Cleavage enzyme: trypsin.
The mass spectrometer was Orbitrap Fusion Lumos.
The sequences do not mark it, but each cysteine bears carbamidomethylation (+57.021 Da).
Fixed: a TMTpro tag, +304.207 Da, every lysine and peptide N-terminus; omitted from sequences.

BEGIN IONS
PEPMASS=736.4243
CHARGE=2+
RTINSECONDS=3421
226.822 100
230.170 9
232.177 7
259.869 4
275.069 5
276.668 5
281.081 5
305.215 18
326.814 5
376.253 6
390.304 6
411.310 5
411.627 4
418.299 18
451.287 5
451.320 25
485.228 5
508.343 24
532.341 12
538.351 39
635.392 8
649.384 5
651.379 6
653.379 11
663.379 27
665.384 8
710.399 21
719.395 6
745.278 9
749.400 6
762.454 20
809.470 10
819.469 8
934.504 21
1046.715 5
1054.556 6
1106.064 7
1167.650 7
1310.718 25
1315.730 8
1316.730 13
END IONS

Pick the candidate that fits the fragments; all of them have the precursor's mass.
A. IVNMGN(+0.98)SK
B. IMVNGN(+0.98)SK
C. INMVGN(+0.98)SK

It's C: INMVGN(+0.98)SK. The matched b and y ions number 9 for A, 9 for B and 12 for C.

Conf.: high
Peak identities: 305.215 intact tag; 390.304 a1; 418.299 b1; 451.320 y1; 532.341 b2; 538.351 y2; 635.392 a3; 653.379 y3; 663.379 b3; 710.399 y4; 762.454 b4; 809.470 y5; 819.469 b5; 934.504 b6; 1054.556 y7